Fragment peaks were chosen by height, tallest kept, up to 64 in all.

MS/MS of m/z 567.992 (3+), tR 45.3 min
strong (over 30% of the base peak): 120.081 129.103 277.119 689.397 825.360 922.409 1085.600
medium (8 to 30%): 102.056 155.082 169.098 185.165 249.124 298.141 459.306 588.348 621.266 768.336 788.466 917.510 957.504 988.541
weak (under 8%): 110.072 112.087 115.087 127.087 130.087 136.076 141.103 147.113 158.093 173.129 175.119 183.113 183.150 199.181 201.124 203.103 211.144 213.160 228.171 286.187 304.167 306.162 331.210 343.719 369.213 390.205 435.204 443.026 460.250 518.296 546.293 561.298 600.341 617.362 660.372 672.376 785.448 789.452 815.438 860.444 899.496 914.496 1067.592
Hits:
1. VKFELPAEVTEGVRK, very strong
Modifications: none
Formula: C77H128N20O23
Theoretical neutral mass: 1700.9461 Da
Share of listed intensity explained: 57%
Cleavages seen: 9 of 14
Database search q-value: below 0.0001
Peak labels: 102.056 = immonium E; 112.087 = immonium R-NH3; 120.081 = immonium F; 129.103 = y(1)-H2O; 130.087 = y(1)-NH3; 147.113 = y(1); 211.144 = b(2)-NH3; 228.171 = b(2); 286.187 = y(2)-NH3; 298.141 = int. PAE; 390.205 = int. FEL; 459.306 = y(4); 518.296 = int. KFEL; 588.348 = y(5); 600.341 = b(5)-NH3; 617.362 = b(5); 672.376 = y(6)-NH3; 689.397 = y(6); 785.448 = b(7); 788.466 = y(7); 899.496 = y(8)-H2O; 914.496 = b(8); 917.510 = y(8); 988.541 = y(9); 1067.592 = y(10)-H2O; 1085.600 = y(10)
Probable second peptide in the scan: IVPGFGEEMR, 2+, precursor 567.79. Ions: 175.119 = y(1); 213.160 = b(2); 306.162 = y(2); 435.204 = y(3); 621.266 = y(5); 768.336 = y(6); 825.360 = y(7); 922.409 = y(8)

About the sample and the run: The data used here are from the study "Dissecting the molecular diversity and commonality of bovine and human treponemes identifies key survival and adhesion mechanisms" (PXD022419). Sample details: material: cell pellet. The peptides come from proteins digested with trypsin. Acquisition instrument: Q Exactive.